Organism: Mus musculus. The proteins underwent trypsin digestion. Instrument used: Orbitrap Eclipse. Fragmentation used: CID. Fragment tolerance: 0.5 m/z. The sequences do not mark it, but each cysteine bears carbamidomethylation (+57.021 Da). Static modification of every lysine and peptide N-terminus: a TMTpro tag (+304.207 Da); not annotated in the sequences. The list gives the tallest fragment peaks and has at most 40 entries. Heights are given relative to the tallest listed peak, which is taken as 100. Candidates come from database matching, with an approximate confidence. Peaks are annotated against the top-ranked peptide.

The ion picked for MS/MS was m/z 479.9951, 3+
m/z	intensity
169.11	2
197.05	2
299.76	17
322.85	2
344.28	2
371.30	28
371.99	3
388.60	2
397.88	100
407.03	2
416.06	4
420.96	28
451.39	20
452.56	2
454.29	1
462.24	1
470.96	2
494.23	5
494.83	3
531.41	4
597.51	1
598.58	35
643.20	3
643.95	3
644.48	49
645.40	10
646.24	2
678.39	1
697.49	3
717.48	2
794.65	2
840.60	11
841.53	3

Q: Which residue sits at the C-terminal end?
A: Lysine, i.e. K.

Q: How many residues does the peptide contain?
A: The peptide has 7 residues.

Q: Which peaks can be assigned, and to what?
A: y1+ = 451.39, y2+ = 598.58, y2++ = 299.76, y3+ = 697.49, y4+ = 794.65, y4++ = 397.88, b2+ = 531.41, b3+ = 644.48, b3++ = 322.85, b4++ = 371.30, b5+ = 840.60, b5++ = 420.96, b6++ = 494.23, y1+ M+1 = 452.56, b3+ M+1 = 645.40, b5+ M+1 = 841.53

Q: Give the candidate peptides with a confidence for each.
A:
1) ILIPVFK | confident, 99%

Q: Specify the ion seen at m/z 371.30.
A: You are looking at b4++ at m/z 371.30, which corresponds to the first 4 residues (ILIP), charge 2+.